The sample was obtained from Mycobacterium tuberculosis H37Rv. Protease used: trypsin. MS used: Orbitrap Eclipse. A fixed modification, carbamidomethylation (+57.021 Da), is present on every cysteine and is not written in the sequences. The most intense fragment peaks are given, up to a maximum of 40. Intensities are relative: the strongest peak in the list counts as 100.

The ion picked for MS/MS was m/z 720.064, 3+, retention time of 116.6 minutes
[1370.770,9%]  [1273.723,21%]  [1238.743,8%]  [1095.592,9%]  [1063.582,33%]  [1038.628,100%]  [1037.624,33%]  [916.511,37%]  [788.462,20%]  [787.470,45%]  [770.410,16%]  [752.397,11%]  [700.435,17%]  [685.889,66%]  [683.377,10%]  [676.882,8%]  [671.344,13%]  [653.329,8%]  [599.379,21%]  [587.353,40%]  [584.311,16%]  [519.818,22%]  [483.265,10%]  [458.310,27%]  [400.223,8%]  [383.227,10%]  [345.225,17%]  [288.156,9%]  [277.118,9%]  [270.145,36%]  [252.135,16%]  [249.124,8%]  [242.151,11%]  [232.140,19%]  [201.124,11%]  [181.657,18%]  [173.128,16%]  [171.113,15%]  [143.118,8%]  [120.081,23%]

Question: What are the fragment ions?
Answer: 685.889 y12++, 787.470 y7+, 587.353 y5+, 916.511 y8+, 270.145 int TVS-H2O, 1063.582 y9+, 458.310 y4+, 120.081 imm. F, 1273.723 y11+, 232.140 y2+, 345.225 y3+, 700.435 y6+, 770.410 b9-H2O+, 173.128 int TV-CO, 584.311 b7-H2O+, 171.113 b2+, 671.344 int PPLFES, 201.124 int TV, 242.151 b3+, 683.377 b8-H2O+, 277.118 int FE, 1370.770 y12+, 288.156 int TVS, 143.118 a2+, 249.124 int FE-CO, 400.223 b5+, 676.882 y12-H2O++

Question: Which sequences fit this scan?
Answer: VAATGTTVSPPLFESLELLGR [secure]

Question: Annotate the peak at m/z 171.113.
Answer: For m/z 171.113, the assignment is b2+: the first 2 residues (VA), charge 1+.

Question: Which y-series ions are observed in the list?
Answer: y2, y3, y4, y5, y6, y7, y8, y9, y11 and y12.

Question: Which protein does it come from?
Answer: Glutamate--tRNA ligase (gltX, P9WFV9), residues 453 to 473.

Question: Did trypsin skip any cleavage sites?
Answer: None were missed.